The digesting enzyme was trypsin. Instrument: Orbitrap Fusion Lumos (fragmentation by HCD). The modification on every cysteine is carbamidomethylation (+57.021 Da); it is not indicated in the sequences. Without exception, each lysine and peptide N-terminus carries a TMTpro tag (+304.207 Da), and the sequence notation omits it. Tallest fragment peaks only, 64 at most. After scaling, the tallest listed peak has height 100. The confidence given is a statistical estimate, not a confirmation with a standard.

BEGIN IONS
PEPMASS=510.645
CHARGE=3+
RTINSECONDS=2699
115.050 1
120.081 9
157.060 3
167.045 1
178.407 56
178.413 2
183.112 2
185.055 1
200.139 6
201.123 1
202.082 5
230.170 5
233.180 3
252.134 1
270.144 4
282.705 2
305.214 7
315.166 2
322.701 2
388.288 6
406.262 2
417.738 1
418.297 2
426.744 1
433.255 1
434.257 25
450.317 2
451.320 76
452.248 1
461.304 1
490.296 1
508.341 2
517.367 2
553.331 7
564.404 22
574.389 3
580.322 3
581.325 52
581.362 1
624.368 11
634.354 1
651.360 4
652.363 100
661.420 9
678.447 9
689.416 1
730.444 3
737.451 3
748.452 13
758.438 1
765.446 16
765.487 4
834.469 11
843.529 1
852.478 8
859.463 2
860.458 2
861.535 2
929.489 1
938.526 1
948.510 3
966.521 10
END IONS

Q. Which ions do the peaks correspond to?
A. 451.320 y1+, 564.404 y2+, 282.705 y2++, 678.447 y3+, 434.257 b1+, 581.325 b2+, 652.363 b3+, 765.446 b4+, 852.478 b5+, 966.521 b6+, 661.420 y3-NH3+, 748.452 y4-NH3+, 861.535 y5-NH3+, 634.354 b3-H2O+, 834.469 b5-H2O+, 948.510 b6-H2O+, 406.262 a1+, 553.331 a2+, 624.368 a3+, 737.451 a4+, 938.526 a6+, 183.112 internal-LS-H2O, 201.123 internal-LS, 202.082 internal-SN, 315.166 internal-LSN, 120.081 imm F, 305.214 cleaved tag

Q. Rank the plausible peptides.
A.
1. EFALSNLK [high]

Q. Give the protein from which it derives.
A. Probable ATP-dependent RNA helicase DDX23 (DDX23, Q9BUQ8), residues 704 to 711.

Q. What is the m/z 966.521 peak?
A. m/z 966.521 is assigned as b6+, that is, the first 6 residues (EFALSN), charge 1+.